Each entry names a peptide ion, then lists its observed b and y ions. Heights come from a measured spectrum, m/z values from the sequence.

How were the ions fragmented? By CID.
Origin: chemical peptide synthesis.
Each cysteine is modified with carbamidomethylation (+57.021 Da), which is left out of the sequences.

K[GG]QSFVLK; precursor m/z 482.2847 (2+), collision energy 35
147.113	230	y1
260.197	500	y2
297.186	30	y5^2
303.156	110	b4^2
352.690	100	b5^2
359.265	200	y3
361.216	599	y6^2
371.204	310	b2
409.232	70	b6^2
458.236	260	b3
506.334	130	y4
593.366	999	y5
605.304	170	b4
704.373	679	b5
721.424	549	y6
817.457	619	b6

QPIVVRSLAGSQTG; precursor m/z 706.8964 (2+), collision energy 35
305.146	77	y3
392.178	26	y4
438.271	51	b4
449.199	179	y5
482.801	256	b9^2
520.236	282	y6
537.340	102	b5
554.827	26	b11^2
594.341	51	y12^2
618.857	384	b12^2
633.320	154	y7
642.867	256	y13^2
669.380	999	b13^2
693.441	154	b6
720.352	77	y8
780.473	77	b7
876.453	205	y9
893.557	461	b8
964.594	743	b9
975.522	179	y10
1021.615	128	b10
1108.647	256	b11

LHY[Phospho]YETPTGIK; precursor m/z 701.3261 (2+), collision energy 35
251.150	290	b2
260.197	20	y2
317.218	40	y3
492.697	20	b7^2
494.180	290	b3
515.319	240	y5
571.731	200	b9^2
576.255	20	y9^2
616.366	230	y6
628.273	20	b10^2
644.784	829	y10^2
657.243	120	b4
745.409	80	y7
786.286	160	b5
887.333	150	b6
908.472	400	y8
984.386	10	b7
1085.434	30	b8
1142.455	80	b9
1151.502	999	y9
1255.539	120	b10

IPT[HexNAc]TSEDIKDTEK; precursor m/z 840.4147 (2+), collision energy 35
276.155	10	y2
367.208	10	y6^2
377.203	380	y3
492.230	380	y4
515.271	110	b3
532.759	10	y9^2
583.283	40	y10^2
594.803	20	b9^2
620.325	270	y5
733.409	999	y6
735.346	220	y11^2
767.362	170	b12^2
783.873	789	y12^2
832.393	140	b6
848.436	120	y7
947.420	230	b7
977.479	140	y8
1060.505	80	b8
1064.511	390	y9
1165.558	440	y10
1188.599	190	b9
1303.626	260	b10
1404.674	30	b11
1469.685	130	y11
1533.717	60	b12

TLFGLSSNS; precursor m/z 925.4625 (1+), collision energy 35
394.157	70	y4
419.229	70	b4
507.241	70	y5
532.313	440	b5
564.262	210	y6
619.345	280	b6
706.377	200	b7
711.331	999	y7
820.420	539	b8
824.415	20	y8

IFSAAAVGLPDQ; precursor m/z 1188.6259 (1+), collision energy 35
359.156	30	y3
472.240	30	y4
529.262	70	y5
561.303	30	b6
628.330	120	y6
660.372	230	b7
699.367	170	y7
717.393	230	b8
770.404	20	y8
830.477	999	b9
841.441	10	y9
927.530	20	b10
928.473	20	y10
1042.557	160	b11

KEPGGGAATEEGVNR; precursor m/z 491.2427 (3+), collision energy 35
175.119	43	y1
258.145	65	b2
287.651	43	y5^2
289.162	261	y2
299.153	33	b7^2
334.672	152	b8^2
352.172	54	y6^2
385.196	423	b9^2
388.230	185	y3
402.696	326	y7^2
438.215	87	y8^2
445.252	869	y4
449.717	771	b10^2
469.241	11	b5
473.733	54	y9^2
514.238	999	b11^2
526.262	43	b6
542.749	152	b12^2
574.294	760	y5
592.283	228	b13^2
597.299	163	b7
607.792	185	y13^2
649.305	87	b14^2
668.336	261	b8
672.313	22	y14^2
703.337	250	y6
769.384	87	b9
804.385	130	y7
898.427	76	b10

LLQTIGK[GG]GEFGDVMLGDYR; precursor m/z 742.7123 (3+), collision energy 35
227.175	30	b2
312.161	20	y5^2
338.182	400	y2
355.234	70	b3
377.681	20	y6^2
427.215	30	y7^2
453.209	80	y3
456.282	90	b4
510.231	659	y4
513.240	40	y9^2
527.798	50	b9^2
569.366	250	b5
586.774	140	y10^2
601.332	60	b10^2
623.315	460	y5
626.387	70	b6
629.843	50	b11^2
651.295	60	y11^2
679.806	140	y12^2
687.357	120	b12^2
754.355	589	y6
800.875	160	y13^2
802.411	110	b14^2
829.386	999	y14^2
853.424	140	y7
858.953	360	b15^2
868.525	190	b7
885.928	220	y15^2
887.464	50	b16^2
925.547	40	b8
936.451	549	y16^2
944.977	80	b17^2
968.451	80	y8
1000.481	410	y17^2
1025.472	130	y9
1026.509	60	b18^2
1054.589	70	b9
1057.023	70	y18^2
1172.541	50	y10
1201.658	10	b10
1258.679	10	b11
1358.604	20	y12
1472.774	20	b13

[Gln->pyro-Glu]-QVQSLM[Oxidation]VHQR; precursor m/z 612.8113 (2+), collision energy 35
175.119	60	y1
211.108	60	b2
303.178	490	y2
339.166	280	b3
400.216	50	y6^2
426.198	230	b4
440.236	889	y3
443.732	330	y7^2
461.726	10	b8^2
507.761	100	y8^2
525.755	30	b9^2
539.305	939	y4
557.295	30	y9^2
686.340	999	y5
785.386	60	b7
799.424	240	y6
886.456	330	y7
922.445	400	b8
1050.504	170	b9

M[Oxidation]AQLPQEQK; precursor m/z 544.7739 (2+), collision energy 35
219.080	130	b2
275.171	50	y2
315.166	30	y5^2
347.138	400	b3
371.708	20	y6^2
404.214	50	y3
435.738	40	y7^2
460.222	529	b4
471.256	10	y8^2
532.273	40	y4
557.275	10	b5
629.325	999	y5
685.334	40	b6
742.409	430	y6
814.376	90	b7
870.468	280	y7
941.505	20	y8
942.435	50	b8

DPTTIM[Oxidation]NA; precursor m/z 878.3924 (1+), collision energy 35
314.135	10	b3
351.133	260	y3
415.182	60	b4
464.217	200	y4
528.266	350	b5
565.265	180	y5
666.313	130	y6
675.302	999	b6
763.365	160	y7
789.345	989	b7